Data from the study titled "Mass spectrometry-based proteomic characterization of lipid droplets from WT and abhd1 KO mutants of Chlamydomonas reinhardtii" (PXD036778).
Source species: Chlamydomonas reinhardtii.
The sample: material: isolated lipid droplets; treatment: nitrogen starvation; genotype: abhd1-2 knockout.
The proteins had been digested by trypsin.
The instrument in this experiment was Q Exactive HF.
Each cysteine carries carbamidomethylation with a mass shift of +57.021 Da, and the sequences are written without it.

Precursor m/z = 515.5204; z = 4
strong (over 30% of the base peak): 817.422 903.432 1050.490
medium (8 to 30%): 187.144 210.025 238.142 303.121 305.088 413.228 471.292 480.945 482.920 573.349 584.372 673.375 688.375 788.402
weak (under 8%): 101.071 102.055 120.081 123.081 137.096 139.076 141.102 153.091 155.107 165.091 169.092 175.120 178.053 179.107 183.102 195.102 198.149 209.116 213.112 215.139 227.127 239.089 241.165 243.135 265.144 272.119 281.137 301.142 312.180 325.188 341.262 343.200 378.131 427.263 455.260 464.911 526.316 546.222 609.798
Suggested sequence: KLGTALEQPAFDDFLTHR, secure, 99%
Modifications: none; Chemical formula: C93H143N25O28; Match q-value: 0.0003; Protein: Glycosyltransferase subfamily 4-like N-terminal domain-containing protein (CHLRE_12g516550v5, A0A2K3D3T2); Position in protein: 120-137; Taxon: Chlamydomonas reinhardtii; Precursor neutral mass: 2058.052 Da
Annotated peaks:
101.071 → immonium Q
102.055 → immonium E
120.081 → immonium F
141.102 → b3-H2O 2+
175.120 → y1
312.180 → y2
343.200 → LGTA internal
378.131 → FDD internal
413.228 → y3
471.292 → b5
526.316 → y4
546.222 → PAFDD internal
584.372 → b6
609.798 → y10 2+
673.375 → y5
788.402 → y6
903.432 → y7
1050.490 → y8